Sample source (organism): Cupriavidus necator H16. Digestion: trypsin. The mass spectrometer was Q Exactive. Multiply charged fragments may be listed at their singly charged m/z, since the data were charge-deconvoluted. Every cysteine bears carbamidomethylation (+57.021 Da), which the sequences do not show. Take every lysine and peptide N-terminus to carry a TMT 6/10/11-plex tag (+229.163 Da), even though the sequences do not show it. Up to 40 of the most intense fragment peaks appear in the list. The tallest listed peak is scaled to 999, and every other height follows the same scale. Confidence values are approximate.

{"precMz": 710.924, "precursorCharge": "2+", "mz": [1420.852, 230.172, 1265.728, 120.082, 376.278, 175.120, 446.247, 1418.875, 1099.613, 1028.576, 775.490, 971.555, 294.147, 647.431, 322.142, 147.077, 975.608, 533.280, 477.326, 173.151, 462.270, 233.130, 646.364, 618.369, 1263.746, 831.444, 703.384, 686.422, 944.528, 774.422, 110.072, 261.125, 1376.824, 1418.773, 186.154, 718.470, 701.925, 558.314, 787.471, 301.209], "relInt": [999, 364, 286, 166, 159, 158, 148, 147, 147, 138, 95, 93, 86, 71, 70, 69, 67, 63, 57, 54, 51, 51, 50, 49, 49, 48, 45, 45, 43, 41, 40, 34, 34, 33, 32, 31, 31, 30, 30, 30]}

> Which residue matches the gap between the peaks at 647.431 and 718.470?
A difference of 71.039 is observed; it matches alanine (A), residue mass 71.037.

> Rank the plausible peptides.
TDSLGAGLTK - secure

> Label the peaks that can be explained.
230.172 (intact tag); 376.278 (y1); 446.247 (b2); 477.326 (y2); 533.280 (b3); 618.369 (a4); 646.364 (b4); 647.431 (y4); 701.925 (prec-H2O²⁺); 703.384 (b5); 718.470 (y5); 774.422 (b6); 775.490 (y6); 831.444 (b7); 944.528 (b8); 975.608 (y8); 1420.852 (prec)